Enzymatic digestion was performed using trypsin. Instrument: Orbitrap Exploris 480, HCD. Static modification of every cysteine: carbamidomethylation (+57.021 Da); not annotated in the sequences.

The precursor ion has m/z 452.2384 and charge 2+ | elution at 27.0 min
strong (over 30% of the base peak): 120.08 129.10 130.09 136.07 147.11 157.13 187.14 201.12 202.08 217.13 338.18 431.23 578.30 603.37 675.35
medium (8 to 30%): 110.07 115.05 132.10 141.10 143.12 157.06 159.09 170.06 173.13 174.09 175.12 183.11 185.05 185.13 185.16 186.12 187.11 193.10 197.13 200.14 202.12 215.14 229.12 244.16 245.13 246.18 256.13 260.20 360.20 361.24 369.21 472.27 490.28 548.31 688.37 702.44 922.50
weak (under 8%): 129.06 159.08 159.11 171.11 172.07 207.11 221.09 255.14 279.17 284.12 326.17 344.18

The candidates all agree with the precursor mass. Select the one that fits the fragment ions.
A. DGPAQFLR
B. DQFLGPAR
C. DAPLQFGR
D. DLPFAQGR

Candidate D: DLPFAQGR.

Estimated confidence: very likely
Marked peaks: 175.12 y(1), 360.20 y(3), 431.23 y(4), 578.30 y(5), 675.35 y(6), 338.18 y(6)++, 229.12 b(2), 326.17 b(3), 201.12 a(2), 120.08 imm(F), 202.12 a(2) 13C